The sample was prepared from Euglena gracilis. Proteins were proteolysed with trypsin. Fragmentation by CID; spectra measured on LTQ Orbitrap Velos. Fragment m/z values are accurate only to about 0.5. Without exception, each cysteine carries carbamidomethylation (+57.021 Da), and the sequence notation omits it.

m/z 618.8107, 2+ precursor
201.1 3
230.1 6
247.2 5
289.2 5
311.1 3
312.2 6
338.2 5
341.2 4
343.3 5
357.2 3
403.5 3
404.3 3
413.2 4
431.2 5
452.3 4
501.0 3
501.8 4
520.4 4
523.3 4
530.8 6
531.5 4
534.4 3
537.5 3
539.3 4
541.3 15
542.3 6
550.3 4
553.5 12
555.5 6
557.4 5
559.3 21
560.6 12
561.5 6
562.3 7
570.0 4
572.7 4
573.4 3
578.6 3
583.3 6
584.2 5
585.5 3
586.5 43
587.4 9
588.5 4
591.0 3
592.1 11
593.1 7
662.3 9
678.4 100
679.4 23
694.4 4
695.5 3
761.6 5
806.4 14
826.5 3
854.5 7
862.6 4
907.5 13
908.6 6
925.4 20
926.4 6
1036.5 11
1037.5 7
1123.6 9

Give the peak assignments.
289.2: y3; 452.3: y4; 678.4: y6; 806.4: y7; 907.5: y8; 1036.5: y9; 1123.6: y10; 562.3: y10^2; 431.2: b4; 559.3: b5; 553.5: y10-H2O^2; 312.2: b3-H2O; 413.2: b4-H2O; 541.3: b5-H2O; 679.4: y6 iso1; 908.6: y8 iso1; 1037.5: y9 iso1

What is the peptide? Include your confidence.
ISETQPEYAAK [99%]

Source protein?
Polyadenylate-binding protein (PABP1D, A0AA51UD16), residues 562 to 572.